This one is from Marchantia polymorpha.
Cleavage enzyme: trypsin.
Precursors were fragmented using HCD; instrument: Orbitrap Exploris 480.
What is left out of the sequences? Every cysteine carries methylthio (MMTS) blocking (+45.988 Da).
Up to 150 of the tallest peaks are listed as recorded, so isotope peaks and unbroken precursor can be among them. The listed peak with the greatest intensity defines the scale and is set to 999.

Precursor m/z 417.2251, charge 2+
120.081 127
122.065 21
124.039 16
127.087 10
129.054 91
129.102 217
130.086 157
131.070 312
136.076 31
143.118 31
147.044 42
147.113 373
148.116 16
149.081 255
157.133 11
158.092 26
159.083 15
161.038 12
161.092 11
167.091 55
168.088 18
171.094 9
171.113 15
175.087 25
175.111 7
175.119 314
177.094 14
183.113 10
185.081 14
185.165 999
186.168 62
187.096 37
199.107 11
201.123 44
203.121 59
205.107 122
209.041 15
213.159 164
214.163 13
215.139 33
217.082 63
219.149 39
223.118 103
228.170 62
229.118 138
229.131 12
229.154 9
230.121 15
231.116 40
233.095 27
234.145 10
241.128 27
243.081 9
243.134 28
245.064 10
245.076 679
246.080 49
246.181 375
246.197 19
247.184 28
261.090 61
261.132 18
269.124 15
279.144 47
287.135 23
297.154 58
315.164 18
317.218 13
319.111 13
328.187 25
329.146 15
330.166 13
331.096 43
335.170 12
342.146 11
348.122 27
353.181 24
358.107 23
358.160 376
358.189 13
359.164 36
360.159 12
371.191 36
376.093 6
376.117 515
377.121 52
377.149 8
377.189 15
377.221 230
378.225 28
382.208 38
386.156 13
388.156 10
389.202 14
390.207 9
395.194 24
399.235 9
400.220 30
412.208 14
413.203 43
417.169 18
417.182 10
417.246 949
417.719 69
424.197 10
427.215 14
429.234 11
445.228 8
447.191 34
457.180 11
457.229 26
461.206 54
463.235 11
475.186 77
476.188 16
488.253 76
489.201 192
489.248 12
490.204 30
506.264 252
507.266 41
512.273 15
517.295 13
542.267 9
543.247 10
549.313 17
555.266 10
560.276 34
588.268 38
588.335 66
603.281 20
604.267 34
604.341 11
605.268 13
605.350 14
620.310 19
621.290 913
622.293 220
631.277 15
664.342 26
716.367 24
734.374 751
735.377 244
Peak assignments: y1 +K (147.113), y2 +V (246.181), y3 +M (377.221), y4 +E (506.264), y5 +D (621.290), y6 +L (734.374), b2 +VL (213.159), b3 +D (328.187), b4 +E (457.229), b5 +M (588.268), y1-H2O (129.102), y1-NH3 (130.086), y2-H2O (228.170), y2-NH3 (229.154), y4-H2O (488.253), y5-H2O (603.281), y5-NH3 (604.267), y6-H2O (716.367), a2 (185.165), a4 (429.234), a5 (560.276), LD-CO internal (201.123), MV-CO internal (203.121), DE-CO internal (217.082), LD internal (229.118), MV internal (231.116), EM-CO internal (233.095), EM-H2O internal (243.081), DE internal (245.076), EM internal (261.090), EMV-H2O internal (342.146), DEM-H2O internal (358.107), LDE internal (358.160), EMV internal (360.159), DEM internal (376.117), DEMV internal (475.186), LDEM internal (489.201), y1 isotope (148.116), a2 isotope (186.168), b2 isotope (214.163), LD internal isotope (230.121), DE internal isotope (246.080), y2 isotope (247.184), LDE internal isotope (359.164), DEM internal isotope (377.121), y3 isotope (378.225), DEMV internal isotope (476.188), LDEM internal isotope (490.204), y4 isotope (507.266), y5-NH3 isotope (605.268), y5 isotope (622.293), y6 isotope (735.377)
Rank 1: VLDEMVK (confidence 0.99)
Calculated monoisotopic mass: 832.4364 Da; Mass error: -1.0 ppm; Intensity explained: 67%; Backbone bonds with an ion: 6 of 6; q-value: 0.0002; Precursor neutral mass: 832.436 Da; Order taken from the database: none